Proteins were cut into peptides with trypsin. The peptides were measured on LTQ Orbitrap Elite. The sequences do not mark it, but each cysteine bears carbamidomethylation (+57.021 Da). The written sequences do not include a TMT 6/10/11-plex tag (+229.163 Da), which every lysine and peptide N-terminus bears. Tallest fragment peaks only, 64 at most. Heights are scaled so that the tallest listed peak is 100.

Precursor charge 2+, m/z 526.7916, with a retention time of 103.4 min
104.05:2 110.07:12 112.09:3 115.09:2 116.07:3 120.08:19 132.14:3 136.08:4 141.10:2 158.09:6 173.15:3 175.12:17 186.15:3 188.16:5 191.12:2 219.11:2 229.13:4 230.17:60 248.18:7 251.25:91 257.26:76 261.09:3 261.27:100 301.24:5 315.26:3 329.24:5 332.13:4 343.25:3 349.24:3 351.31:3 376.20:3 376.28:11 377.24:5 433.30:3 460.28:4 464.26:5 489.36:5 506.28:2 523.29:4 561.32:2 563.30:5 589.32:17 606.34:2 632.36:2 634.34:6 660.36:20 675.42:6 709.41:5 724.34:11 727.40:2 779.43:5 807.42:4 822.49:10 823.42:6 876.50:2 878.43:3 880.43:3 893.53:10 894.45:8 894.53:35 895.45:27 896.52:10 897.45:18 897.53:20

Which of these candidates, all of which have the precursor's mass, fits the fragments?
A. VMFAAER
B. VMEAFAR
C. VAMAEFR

VMEAFAR, option B.

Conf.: 0.99
Assigned peaks:
  175.12 y1
  464.26 y4
  724.34 y6
  329.24 b1
  460.28 b2
  589.32 b3
  660.36 b4
  807.42 b5
  158.09 y1-NH3
  229.13 y2-NH3
  376.20 y3-NH3
  301.24 a1
  561.32 a3
  632.36 a4
  779.43 a5
  104.05 imm M
  112.09 imm R-NH3
  120.08 imm F
  230.17 intact tag